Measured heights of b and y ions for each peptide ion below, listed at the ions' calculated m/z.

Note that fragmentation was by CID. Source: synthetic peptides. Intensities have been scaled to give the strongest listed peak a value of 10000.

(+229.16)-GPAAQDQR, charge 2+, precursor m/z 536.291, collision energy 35
175.119 <200> y1
287.192 <400> b1
303.178 <6699> y2
384.244 <100> b2
455.282 <300> b3
526.319 <700> b4
654.377 <500> b5
769.404 <10000> b6
785.390 <400> y7
897.463 <300> b7

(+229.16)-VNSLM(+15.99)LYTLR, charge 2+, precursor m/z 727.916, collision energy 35
288.203 <1428> y2
329.239 <7319> b1
389.251 <1428> y3
443.282 <4106> b2
463.262 <179> y7^2+
506.778 <357> y8^2+
530.314 <3572> b3
552.314 <4285> y4
643.398 <10000> b4
665.398 <4106> y5
790.433 <4644> b5
812.433 <1250> y6
903.517 <5356> b6
925.518 <1428> y7
1012.550 <3572> y8
1066.580 <3750> b7
1126.593 <8037> y9
1167.628 <2678> b8
1280.712 <2142> b9

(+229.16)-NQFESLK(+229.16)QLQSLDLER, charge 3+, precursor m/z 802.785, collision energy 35
344.213 <909> b1
417.246 <7500> y3
472.272 <1136> b2
532.273 <682> y4
619.340 <909> b3
645.357 <682> y5
717.411 <4773> b8^2+
729.927 <1591> y10^2+
732.389 <1591> y6
748.383 <2500> b4
773.953 <2046> b9^2+
786.470 <682> y11^2+
829.986 <3181> y12^2+
835.415 <909> b5
837.983 <3408> b10^2+
860.447 <1364> y7
881.499 <1364> b11^2+
894.507 <1136> y13^2+
938.041 <1818> b12^2+
948.499 <909> b6
968.041 <682> y14^2+
973.531 <1591> y8
995.554 <10000> b13^2+
1032.070 <1364> y15^2+
1052.096 <2046> b14^2+
1101.590 <1364> y9
1116.617 <5454> b15^2+

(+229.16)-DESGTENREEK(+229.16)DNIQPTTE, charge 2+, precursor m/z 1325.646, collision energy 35
447.209 <778> y4
474.240 <333> b2
561.272 <333> b3
575.267 <222> y5
618.293 <222> b4
688.351 <111> y6
719.341 <222> b5
802.394 <889> y7
848.383 <1111> b6
867.439 <555> b11^2+
901.958 <222> y13^2+
924.952 <10000> b12^2+
962.426 <333> b7
966.479 <222> y14^2+
981.974 <1888> b13^2+
1017.003 <333> y15^2+
1038.516 <1777> b14^2+
1045.514 <111> y16^2+
1089.030 <2333> y17^2+
1102.545 <6558> b15^2+
1118.528 <222> b8
1151.072 <333> b16^2+
1153.551 <5332> y18^2+
1201.595 <889> b17^2+
1247.570 <1888> b9
1252.119 <1444> b18^2+
1274.679 <1333> y9
1376.613 <1111> b10
1403.722 <444> y10
1532.764 <333> y11
1733.871 <222> b11
1802.908 <889> y13
1848.898 <2556> b12

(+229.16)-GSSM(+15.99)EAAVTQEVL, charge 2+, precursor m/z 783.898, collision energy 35
360.213 <465> y3
488.271 <233> y4
589.319 <3257> y5
688.388 <1396> y6
737.334 <233> b5
759.425 <698> y7
808.371 <1396> b6
879.408 <2791> b7
978.476 <10000> b8
1079.524 <1861> b9
1207.583 <698> b10
1336.625 <465> b11

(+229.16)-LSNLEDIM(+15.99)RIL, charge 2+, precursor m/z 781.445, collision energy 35
245.186 <100> y2
343.254 <900> b1
401.287 <300> y3
430.286 <400> b2
544.329 <800> b3
548.323 <500> y4
610.321 <200> y10^2+
657.413 <1300> b4
659.355 <3601> b9^2+
661.407 <5298> y5
715.897 <8101> b10^2+
786.456 <1100> b5
901.483 <10000> b6
905.476 <400> y7
1014.567 <1200> b7
1018.560 <300> y8
1132.603 <400> y9
1161.602 <300> b8
1219.635 <1100> y10
1317.703 <100> b9

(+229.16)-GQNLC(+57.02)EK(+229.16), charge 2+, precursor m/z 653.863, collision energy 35
287.192 <1700> b1
376.276 <10000> y1
415.250 <3701> b2
446.742 <700> y5^2+
505.318 <4099> y2
510.771 <800> y6^2+
529.293 <6001> b3
642.377 <6299> b4
665.349 <5898> y3
778.433 <3999> y4
802.408 <3501> b5
892.476 <4600> y5
931.451 <6602> b6
1020.535 <1801> y6

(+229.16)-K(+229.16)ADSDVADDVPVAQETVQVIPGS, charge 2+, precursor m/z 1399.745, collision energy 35
587.428 <200> b1
773.492 <1200> b3
786.419 <100> b11^2+
835.954 <400> b12^2+
871.472 <300> b13^2+
935.502 <700> b14^2+
975.551 <1100> b5
1000.023 <1200> b15^2+
1050.547 <1100> b16^2+
1074.620 <400> b6
1100.081 <1200> b17^2+
1145.657 <400> b7
1164.110 <3401> b18^2+
1213.644 <10000> b19^2+
1260.684 <2000> b8
1270.186 <9800> b20^2+
1318.713 <100> b21^2+
1324.711 <100> y13
1347.224 <100> b22^2+
1375.711 <1801> b9
1474.779 <4199> b10
1670.900 <800> b12
1741.937 <500> b13
1869.996 <300> b14
1999.038 <200> b15

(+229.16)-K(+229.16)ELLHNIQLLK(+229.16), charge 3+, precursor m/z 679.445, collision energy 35
301.726 <100> y3^2+
358.739 <800> b2^2+
365.755 <200> y4^2+
376.276 <3101> y1
415.281 <1300> b3^2+
471.823 <1700> b4^2+
489.360 <3899> y2
540.352 <3799> b5^2+
547.848 <1200> y7^2+
587.428 <500> b1
597.374 <10000> b6^2+
602.444 <3201> y3
604.390 <300> y8^2+
653.916 <5400> b7^2+
660.932 <1100> y9^2+
716.471 <600> b2
717.945 <5898> b8^2+
725.453 <200> y10^2+
730.502 <4500> y4
774.487 <4299> b9^2+
829.555 <700> b3
831.029 <1500> b10^2+
843.586 <2700> y5
942.639 <1801> b4
957.629 <2000> y6
1079.698 <400> b5
1094.688 <400> y7
1193.741 <100> b6

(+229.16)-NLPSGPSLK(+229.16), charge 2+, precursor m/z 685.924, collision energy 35
344.213 <3601> b1
376.276 <1000> y1
457.297 <4500> b2
489.360 <300> y2
514.321 <200> y8^2+
554.350 <200> b3
576.392 <100> y3
641.382 <600> b4
673.445 <900> y4
698.403 <300> b5
730.466 <1100> y5
817.498 <600> y6
882.488 <300> b7
914.551 <10000> y7
995.572 <500> b8
1027.635 <800> y8

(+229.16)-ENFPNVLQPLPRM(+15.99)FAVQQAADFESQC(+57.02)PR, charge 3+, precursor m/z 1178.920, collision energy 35
620.324 <2222> b3
647.293 <2222> y5
923.404 <8887> y7
930.488 <1111> b6
1043.572 <2222> b7
1306.678 <10000> b21^2+
1381.768 <1111> b10
1444.734 <2222> b23^2+
1458.218 <4443> y25^2+
1588.774 <1111> y27^2+

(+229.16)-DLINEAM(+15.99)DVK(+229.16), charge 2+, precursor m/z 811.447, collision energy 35
345.197 <2856> b1
376.276 <4285> y1
458.281 <2856> b2
475.344 <10000> y2
571.365 <2856> b3
685.408 <1428> b4
885.488 <1428> b6
1051.529 <2856> y7
1147.550 <7144> b8
1246.619 <1428> b9